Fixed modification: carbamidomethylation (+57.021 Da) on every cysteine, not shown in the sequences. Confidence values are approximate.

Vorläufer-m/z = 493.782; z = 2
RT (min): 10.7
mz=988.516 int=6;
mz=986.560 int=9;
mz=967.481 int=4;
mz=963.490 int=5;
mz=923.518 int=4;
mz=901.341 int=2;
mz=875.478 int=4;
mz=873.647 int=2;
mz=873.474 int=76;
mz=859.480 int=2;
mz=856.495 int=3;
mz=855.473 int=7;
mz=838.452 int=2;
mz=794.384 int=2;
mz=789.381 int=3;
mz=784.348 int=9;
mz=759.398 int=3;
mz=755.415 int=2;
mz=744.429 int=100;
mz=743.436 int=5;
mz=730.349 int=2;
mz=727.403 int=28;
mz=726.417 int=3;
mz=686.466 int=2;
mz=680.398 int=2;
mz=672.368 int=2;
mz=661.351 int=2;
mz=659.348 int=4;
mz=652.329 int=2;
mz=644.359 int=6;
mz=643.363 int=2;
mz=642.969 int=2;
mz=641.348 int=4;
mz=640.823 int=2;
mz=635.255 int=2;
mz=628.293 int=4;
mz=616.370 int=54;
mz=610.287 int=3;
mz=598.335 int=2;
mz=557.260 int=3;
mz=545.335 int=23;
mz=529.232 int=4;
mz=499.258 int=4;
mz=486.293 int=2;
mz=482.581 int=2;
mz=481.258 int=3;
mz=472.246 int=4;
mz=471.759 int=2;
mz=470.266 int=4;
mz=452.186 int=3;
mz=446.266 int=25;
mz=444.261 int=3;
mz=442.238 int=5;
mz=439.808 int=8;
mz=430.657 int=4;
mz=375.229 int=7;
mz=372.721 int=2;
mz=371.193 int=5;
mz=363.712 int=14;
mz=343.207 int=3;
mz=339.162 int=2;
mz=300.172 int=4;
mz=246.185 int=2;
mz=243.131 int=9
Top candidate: IEQAVAQ[Deamidated]VK
Certainty: almost certain, 99%
Lower-ranked matches: none found
Mods: deamidation on Q7
Intensity explained: 68%
Bond coverage: 7 of 8
Observed mass: 985.549 Da
Order taken from the database: V8-K9
Peaks accounted for: [(246.19, "y2+"), (375.23, "y3+"), (446.27, "y4+"), (545.34, "y5+"), (616.37, "y6+"), (744.43, "y7+"), (372.72, "y7++"), (873.47, "y8+"), (243.13, "b2+"), (371.19, "b3+"), (442.24, "b4+"), (300.17, "y6-NH3++"), (727.40, "y7-NH3+"), (855.47, "y8-H2O+"), (343.21, "a3+"), (986.56, "parent+")]

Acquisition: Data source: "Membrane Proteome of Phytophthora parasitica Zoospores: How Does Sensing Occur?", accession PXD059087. The sample comes from Phytophthora nicotianae. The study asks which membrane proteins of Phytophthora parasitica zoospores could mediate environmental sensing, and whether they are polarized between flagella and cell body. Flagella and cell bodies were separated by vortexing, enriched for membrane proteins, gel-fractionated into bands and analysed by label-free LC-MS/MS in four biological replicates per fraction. The sample: material: zoospore flagella membrane fraction; time: zoospore stage; medium: V8 liquid medium, then 2% water agar for 7 days, zoospores released in water; extract: membrane-enriched (Mem-PER), SDS-PAGE gel band in-gel tryptic digest. Digested with trypsin. Mass spectrometer: timsTOF Pro.